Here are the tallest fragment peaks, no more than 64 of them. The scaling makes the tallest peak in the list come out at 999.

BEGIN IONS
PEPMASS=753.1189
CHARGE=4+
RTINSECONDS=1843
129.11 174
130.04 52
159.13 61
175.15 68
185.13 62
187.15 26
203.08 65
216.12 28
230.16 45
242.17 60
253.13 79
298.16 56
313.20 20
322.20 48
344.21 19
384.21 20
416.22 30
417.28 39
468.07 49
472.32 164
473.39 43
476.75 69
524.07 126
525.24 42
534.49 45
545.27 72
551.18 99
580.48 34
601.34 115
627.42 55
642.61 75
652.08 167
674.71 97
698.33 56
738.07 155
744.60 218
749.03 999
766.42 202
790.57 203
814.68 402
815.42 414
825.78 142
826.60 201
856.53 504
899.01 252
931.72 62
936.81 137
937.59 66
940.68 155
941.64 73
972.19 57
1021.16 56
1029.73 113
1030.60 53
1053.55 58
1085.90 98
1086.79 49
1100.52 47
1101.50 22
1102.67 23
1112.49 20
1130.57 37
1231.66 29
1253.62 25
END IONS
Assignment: TTLKGDQSWITKHDDSEDHTIEPLSR, probability 0.99
PTMs: none; Elemental formula: C128H201N37O47; Monoisotopic mass: 3008.4476 Da; Precursor mass error: -0.4 ppm; Bonds covered: 12 of 25; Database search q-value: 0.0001; Protein's organism: Mus musculus; Neutral mass: 3008.446 Da
Assigned peaks: {"y4": 472.32, "y5": 601.34, "y7": 815.42, "y8^2": 476.75, "y9^2": 534.49, "y14^2": 825.78, "y14^3": 551.18, "y16^2": 940.68, "y22^3": 856.53, "y24^3": 936.81, "b2": 203.08, "b7": 744.60, "b10": 1130.57, "b11": 1231.66, "b17^2": 972.19, "b18^2": 1029.73, "b20^3": 766.42, "b2-18": 185.13, "b3-18": 298.16, "b10-18": 1112.49, "imm(W)": 159.13, "y4 13C": 473.39}

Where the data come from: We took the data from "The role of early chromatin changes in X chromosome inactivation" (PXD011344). The sample material stems from Mus musculus. Sample conditions: strain: TX1072 female embryonic stem cell line or derived clone; material: embryonic stem cell nuclear extract; extract: anti-FLAG immunoprecipitation, on-bead digest. Protease: trypsin. Tandem mass spectra were obtained on Orbitrap Fusion by means of HCD fragmentation. Fragment masses are of low resolution, good to about 0.5 m/z.